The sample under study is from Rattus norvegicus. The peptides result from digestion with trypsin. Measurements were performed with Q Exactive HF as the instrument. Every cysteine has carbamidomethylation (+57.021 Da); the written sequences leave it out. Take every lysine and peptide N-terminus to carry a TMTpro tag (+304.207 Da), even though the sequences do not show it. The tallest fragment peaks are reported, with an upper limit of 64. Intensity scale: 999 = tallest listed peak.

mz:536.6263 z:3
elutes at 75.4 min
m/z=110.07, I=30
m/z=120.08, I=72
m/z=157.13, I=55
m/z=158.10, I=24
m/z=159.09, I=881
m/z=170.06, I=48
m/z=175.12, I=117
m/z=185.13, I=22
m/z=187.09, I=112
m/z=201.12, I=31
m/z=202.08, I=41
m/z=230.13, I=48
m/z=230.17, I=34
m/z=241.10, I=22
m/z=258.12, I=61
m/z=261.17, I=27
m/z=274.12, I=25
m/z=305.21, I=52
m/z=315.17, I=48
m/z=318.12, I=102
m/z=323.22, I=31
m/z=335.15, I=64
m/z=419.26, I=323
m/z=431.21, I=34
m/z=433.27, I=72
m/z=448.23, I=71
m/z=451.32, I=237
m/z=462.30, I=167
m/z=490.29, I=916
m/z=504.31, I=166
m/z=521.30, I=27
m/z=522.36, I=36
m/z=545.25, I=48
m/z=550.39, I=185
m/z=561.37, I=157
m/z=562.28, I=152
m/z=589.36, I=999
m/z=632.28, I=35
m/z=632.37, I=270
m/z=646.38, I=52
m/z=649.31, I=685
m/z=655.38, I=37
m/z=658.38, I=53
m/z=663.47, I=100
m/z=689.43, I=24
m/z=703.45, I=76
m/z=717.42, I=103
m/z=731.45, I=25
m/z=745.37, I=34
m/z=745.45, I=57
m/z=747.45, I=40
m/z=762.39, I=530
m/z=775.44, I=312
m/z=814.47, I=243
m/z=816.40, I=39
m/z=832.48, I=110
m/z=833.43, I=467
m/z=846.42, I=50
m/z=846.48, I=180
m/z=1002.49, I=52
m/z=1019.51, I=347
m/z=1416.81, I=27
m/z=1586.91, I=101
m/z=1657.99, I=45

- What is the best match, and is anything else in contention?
  NAVWALSNLCR
Confidence: confident

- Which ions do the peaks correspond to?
  157.13: int. AL-CO
159.09: imm(W)
175.12: y1
185.13: int. AL
201.12: int. LS
202.08: int. SN
230.13: int. WA-CO
258.12: int. WA
305.21: cleaved tag
315.17: int. LSN
318.12: y2-NH3
335.15: y2
419.26: b1
431.21: y3-NH3
448.23: y3
462.30: a2
490.29: b2
545.25: y4-NH3
561.37: a3
562.28: y4
589.36: b3
632.28: y5-NH3
649.31: y5
745.37: y6-NH3
747.45: a4
762.39: y6
775.44: b4
816.40: y7-NH3
833.43: y7
846.48: b5
1002.49: y8-NH3
1019.51: y8

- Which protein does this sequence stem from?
  Importin subunit alpha-5 (Kpna1, P83953), residues 231 to 241 (other genes whose proteins hold it: 2).

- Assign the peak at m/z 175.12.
  m/z 175.12 is due to y1, that is, the last residue (R), charge 1+.

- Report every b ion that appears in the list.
  b1, b2, b3, b4 and b5.